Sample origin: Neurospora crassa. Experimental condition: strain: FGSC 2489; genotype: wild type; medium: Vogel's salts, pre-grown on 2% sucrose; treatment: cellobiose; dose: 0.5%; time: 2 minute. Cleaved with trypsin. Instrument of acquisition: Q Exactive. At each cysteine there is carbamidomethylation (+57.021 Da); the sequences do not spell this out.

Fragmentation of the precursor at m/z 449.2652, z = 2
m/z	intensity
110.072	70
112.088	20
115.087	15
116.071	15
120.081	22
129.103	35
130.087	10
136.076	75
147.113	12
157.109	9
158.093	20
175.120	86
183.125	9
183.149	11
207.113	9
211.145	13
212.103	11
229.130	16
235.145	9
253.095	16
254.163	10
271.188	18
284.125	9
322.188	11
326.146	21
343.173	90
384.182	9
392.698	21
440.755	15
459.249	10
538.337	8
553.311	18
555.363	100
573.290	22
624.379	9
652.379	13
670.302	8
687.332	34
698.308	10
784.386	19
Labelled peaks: y1 +R 175.120, y5 555.363, b3 +RAD 343.173, b5 +PI 553.311, b6 +V 652.379, y1-H2O 157.109, y1-NH3 158.093, y2-NH3 229.130, y5-NH3 538.337, b3-NH3 326.146, b4-NH3++ 212.103, precursor-NH3++ 440.755, internal-PI-CO 183.149, internal-PI 211.145, internal-ADP 284.125, R-NH3 immonium 112.088
First choice: RADPIVAR
Est. probability: 0.99
Modifications: none
Calculated monoisotopic mass: 896.5192 Da
Precursor error: -3.7 ppm
Explained intensity: 49%
Cleavages seen: 4 of 7
Source protein: DUF1665 domain-containing protein (NCU07795, Q7S0K3)
Organism: Neurospora crassa
Precursor neutral mass: 896.516 Da
Residues the ladder does not order: R1-D3, P4-I5